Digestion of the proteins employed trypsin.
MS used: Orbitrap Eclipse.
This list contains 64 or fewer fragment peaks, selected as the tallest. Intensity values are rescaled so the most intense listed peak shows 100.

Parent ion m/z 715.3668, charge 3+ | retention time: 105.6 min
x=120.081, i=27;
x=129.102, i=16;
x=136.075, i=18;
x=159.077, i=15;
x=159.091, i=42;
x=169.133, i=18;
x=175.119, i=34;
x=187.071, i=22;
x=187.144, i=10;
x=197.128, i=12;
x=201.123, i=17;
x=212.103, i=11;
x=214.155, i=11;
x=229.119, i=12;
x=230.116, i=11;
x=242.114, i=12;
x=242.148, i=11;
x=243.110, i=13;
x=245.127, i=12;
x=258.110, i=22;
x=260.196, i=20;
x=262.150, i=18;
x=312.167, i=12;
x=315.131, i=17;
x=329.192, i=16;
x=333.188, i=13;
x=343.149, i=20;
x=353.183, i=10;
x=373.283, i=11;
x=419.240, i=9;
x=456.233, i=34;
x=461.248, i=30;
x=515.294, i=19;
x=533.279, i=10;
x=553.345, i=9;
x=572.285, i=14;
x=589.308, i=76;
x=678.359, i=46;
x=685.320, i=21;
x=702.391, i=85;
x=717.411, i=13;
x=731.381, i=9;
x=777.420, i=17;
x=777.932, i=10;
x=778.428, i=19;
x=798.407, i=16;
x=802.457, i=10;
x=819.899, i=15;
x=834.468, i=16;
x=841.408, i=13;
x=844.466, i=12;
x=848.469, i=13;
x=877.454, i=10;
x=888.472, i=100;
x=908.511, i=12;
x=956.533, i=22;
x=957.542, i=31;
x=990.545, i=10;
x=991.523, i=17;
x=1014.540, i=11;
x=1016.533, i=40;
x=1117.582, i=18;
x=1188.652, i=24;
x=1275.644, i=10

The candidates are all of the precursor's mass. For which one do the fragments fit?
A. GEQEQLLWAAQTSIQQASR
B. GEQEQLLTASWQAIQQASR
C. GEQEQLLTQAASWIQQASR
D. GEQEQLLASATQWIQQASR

The answer is D. b and y ions that find a matching peak: 10 for A, 10 for B, 12 for C and 14 for D.

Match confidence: 0.90
What each peak is:
a2 159.077
immonium W 159.091
y1 175.119
b2 187.071
internal-TQ-H2O 212.103
internal-QL-CO 214.155
internal-TQ 230.116
internal-QL 242.148
y2-NH3 245.127
internal-EQ 258.110
y2 262.150
b3 315.131
y3 333.188
y4 461.248
y5-NH3 572.285
y5 589.308
b6 685.320
y6 702.391
y14-H2O²⁺ 777.932
y14-NH3²⁺ 778.428
b7 798.407
y7 888.472
y8 1016.533
y9 1117.582
y11 1275.644